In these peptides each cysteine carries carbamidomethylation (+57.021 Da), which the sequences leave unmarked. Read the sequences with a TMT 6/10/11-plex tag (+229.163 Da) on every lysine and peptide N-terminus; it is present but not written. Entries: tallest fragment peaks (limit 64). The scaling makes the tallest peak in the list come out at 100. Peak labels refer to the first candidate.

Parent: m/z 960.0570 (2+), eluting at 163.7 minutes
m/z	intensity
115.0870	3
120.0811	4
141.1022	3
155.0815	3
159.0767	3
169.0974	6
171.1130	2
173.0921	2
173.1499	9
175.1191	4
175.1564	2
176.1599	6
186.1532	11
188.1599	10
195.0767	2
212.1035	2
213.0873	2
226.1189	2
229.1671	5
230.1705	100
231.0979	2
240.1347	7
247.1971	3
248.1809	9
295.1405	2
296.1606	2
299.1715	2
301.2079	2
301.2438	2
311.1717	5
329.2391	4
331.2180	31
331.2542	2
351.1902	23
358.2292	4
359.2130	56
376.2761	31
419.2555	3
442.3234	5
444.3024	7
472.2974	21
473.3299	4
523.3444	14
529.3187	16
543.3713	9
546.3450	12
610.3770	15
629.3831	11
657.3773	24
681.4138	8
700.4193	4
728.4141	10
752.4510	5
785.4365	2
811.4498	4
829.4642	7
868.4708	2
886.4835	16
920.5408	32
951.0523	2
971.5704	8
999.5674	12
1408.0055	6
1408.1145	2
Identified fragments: y1 = 376.28, y2 = 523.34, y3 = 610.38, y4 = 681.41, y5 = 752.45, y7 = 920.54, b1 = 359.21, b2 = 472.30, b3 = 529.32, b4 = 657.38, b5 = 728.41, b6 = 829.46, b7 = 886.48, b8 = 999.57, b6-H2O = 811.45, b7-H2O = 868.47, a1 = 331.22, a2 = 444.30, a4 = 629.38, a5 = 700.42, a8 = 971.57, precursor-H2O++ = 951.05, internal-PA-CO = 141.10, internal-AT-H2O = 155.08, internal-TG = 159.08, internal-PA = 169.10, internal-LG = 171.11, internal-AT = 173.09, internal-PAA = 240.13, internal-LGQ = 299.17, internal-PAAA = 311.17, imm(F) = 120.08, tag ion = 230.17
Match: ELGQATGLPAAASFK - confident
Mods: only the fixed ones
Elemental formula: C81[13C]8H145N19[15N]2O25
Monoisotopic mass: 1918.0930 Da
Matched intensity: 76%
Bond coverage: 13 of 14
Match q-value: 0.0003
Measured neutral mass: 1918.099 Da
Order not shown by the fragments: P9-A10

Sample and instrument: Species: Emiliania huxleyi. The proteins had been digested by trypsin. Instrument: Q Exactive HF (fragmentation by HCD).